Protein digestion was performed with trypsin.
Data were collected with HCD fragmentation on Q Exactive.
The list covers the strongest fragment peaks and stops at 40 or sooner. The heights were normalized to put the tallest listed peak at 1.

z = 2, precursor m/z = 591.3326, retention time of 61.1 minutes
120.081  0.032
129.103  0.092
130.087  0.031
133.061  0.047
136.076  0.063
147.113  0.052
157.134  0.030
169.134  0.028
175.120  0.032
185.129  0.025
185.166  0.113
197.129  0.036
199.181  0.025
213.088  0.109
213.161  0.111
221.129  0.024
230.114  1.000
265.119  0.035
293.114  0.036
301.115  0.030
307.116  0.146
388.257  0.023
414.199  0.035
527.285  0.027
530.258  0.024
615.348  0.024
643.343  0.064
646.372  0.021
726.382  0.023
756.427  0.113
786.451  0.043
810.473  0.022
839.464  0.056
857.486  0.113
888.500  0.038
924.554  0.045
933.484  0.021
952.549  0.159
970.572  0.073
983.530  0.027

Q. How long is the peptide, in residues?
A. It has 11 residues.

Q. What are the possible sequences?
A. TKDGQILPVPN, 99%

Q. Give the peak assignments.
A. y1 = 133.061, internal-PV-28 = 169.134, internal-PV = 197.129, y2-17 = 213.088, y2 = 230.114, internal-DGQ = 301.115, internal-DGQI = 414.199, b5 = 530.258, a6 = 615.348, b6 = 643.343, b7 = 756.427, a9 = 924.554, b9 = 952.549

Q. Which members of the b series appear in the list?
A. b5, b6, b7 and b9.

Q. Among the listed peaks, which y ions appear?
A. y1 and y2.